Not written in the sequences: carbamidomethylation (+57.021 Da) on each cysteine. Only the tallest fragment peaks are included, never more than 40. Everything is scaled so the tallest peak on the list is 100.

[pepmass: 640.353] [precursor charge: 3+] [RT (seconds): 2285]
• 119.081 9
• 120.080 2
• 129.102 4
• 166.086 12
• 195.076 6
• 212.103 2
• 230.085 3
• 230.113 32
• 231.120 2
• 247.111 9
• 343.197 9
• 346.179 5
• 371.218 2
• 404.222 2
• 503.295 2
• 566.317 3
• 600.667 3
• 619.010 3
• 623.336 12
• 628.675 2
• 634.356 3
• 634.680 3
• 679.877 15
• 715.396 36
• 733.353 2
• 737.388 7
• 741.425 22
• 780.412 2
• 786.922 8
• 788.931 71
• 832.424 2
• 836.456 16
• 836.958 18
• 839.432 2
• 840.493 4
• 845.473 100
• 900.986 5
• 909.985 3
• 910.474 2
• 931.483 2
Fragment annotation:
- y4+, 404.222
- y5+ +V, 503.295
- y11++, 566.317
- y12++ +N, 623.336
- y13++ +L, 679.877
- y14++ +A, 715.396
- y15++ +F, 788.931
- y16++ +L, 845.473
- b2+ +TQ, 230.113
- b3+ +L, 343.197
- y15-NH3++, 780.412
- y16-NH3++, 836.958
- y17-NH3++, 900.986
- b2-H2O+, 212.103
- parent-NH3+++, 634.680
- immonium F, 120.080
Top hit: TQLFALNQRSGSLVTAGR
Match confidence: 0.90
Chemical formula: C82H139N27O26 | Calculated mass: 1918.0385 Da

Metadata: Sample conditions: run type: standard. The data were collected using HCD fragmentation. Source: synthetic peptides.